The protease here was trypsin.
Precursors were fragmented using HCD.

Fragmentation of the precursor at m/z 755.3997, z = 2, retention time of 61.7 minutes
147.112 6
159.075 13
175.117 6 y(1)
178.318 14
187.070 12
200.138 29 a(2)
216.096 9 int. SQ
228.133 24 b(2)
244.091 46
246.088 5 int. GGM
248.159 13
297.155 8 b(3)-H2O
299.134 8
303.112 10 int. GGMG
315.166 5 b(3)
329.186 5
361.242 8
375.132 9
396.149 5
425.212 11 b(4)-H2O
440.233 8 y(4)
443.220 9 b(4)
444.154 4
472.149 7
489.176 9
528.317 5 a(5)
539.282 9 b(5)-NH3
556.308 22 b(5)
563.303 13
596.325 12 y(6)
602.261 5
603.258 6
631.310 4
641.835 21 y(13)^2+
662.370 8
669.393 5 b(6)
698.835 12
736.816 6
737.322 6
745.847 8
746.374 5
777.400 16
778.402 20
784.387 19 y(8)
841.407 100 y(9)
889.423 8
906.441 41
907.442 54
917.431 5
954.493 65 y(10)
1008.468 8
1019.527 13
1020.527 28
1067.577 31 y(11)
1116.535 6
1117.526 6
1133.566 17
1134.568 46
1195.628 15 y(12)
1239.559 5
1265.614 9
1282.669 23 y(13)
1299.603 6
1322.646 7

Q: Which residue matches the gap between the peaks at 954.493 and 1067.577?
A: The observed gap, 113.084, agrees with the residue mass of leucine or isoleucine (L/I), 113.084.

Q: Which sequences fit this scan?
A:
* NLSQLIGGMGVGHAR | almost certain, 99%

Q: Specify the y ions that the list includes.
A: y1, y4, y6, y8, y9, y10, y11, y12 and y13.

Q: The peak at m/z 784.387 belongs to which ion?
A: It is y(8) at m/z 784.387: the last 8 residues (GMGVGHAR), charge 1+.

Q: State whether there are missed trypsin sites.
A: There are none.